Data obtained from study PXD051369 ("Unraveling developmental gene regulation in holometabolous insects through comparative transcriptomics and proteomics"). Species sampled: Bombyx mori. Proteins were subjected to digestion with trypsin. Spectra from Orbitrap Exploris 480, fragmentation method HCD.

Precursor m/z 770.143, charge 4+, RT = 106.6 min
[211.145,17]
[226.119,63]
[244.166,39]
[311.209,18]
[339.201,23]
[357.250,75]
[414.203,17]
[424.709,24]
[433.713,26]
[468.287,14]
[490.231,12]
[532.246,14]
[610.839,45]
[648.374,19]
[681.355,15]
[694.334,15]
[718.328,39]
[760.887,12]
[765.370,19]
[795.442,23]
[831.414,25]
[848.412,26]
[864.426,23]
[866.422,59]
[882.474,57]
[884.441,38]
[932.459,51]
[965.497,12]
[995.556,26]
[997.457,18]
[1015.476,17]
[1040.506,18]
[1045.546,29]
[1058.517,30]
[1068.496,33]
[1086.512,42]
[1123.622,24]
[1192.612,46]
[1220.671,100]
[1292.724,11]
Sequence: IAYGDGVDKHTDLVSWKFITLWENNR (tentative, 60%)
Labelled peaks:
[211.145,17] ?
[226.119,63] ?
[244.166,39] ?
[311.209,18] ?
[339.201,23] ?
[357.250,75] ?
[414.203,17] ?
[424.709,24] ?
[433.713,26] ?
[468.287,14] ?
[490.231,12] ?
[532.246,14] y4
[610.839,45] ?
[648.374,19] ?
[681.355,15] ?
[694.334,15] ?
[718.328,39] y5
[760.887,12] ?
[765.370,19] ?
[795.442,23] ?
[831.414,25] y6
[848.412,26] ?
[864.426,23] ?
[866.422,59] ?
[882.474,57] ?
[884.441,38] ?
[932.459,51] y7
[965.497,12] ?
[995.556,26] ?
[997.457,18] ?
[1015.476,17] ?
[1040.506,18] ?
[1045.546,29] y8
[1058.517,30] ?
[1068.496,33] ?
[1086.512,42] ?
[1123.622,24] ?
[1192.612,46] y9
[1220.671,100] ?
[1292.724,11] ?